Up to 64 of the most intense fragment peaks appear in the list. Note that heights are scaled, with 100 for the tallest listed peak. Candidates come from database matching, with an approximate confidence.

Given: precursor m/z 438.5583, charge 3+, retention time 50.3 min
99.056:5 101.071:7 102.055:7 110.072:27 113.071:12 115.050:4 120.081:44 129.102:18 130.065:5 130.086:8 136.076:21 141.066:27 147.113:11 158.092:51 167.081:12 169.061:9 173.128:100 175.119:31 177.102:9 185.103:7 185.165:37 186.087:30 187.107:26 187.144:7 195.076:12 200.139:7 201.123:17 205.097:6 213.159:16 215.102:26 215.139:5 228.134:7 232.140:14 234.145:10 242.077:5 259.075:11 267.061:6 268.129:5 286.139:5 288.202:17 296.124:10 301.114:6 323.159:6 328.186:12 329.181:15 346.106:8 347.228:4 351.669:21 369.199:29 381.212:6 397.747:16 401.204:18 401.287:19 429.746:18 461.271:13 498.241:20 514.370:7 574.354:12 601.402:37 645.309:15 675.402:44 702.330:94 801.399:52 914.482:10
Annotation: 175.119 y1 +R, 232.140 y2 +G, 369.199 y3 +H, 185.103 y3^2+, 498.241 y4 +E, 645.309 y5 +F, 323.159 y5^2+, 702.330 y6 +G, 351.669 y6^2+, 801.399 y7 +V, 401.204 y7^2+, 914.482 y8 +I, 186.087 b2 +NA, 301.114 b3 +D, 169.061 b2-17, 158.092 a2, 177.102 internal-GF-28, 185.165 internal-VI-28, 187.107 internal-DV-28, 205.097 internal-GF, 213.159 internal-VI, 215.102 internal-DV, 286.139 internal-ADV, 328.186 internal-DVI, 102.055 E immonium, 110.072 H immonium, 120.081 F immonium
Best candidate: NADVIVGFEHGR
Conf.: almost certain
Share of listed intensity explained: 53%
Backbone bonds with an ion: 10 of 11
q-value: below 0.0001
From protein: Bile salt export pump (LOC127378842, A0A8C4HBF1)
Protein positions: 655-666
Observed mass: 1312.653 Da

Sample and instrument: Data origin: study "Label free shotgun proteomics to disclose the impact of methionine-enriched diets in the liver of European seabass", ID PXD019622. The sample material stems from Dicentrarchus labrax. European seabass juveniles were fed plant-based diets with four dietary methionine levels (0.77%, 1%, 1.36% and 1.66% w/w; 1% is the reference diet) for 85 days in triplicate tanks. Liver proteomes of three fish per tank (nine per diet) were compared by label-free shotgun proteomics to assess the hepatic response to methionine supplementation. Sample conditions: material: liver; time: 85 days of feeding. Digestion of the proteins employed trypsin. Run on Q Exactive.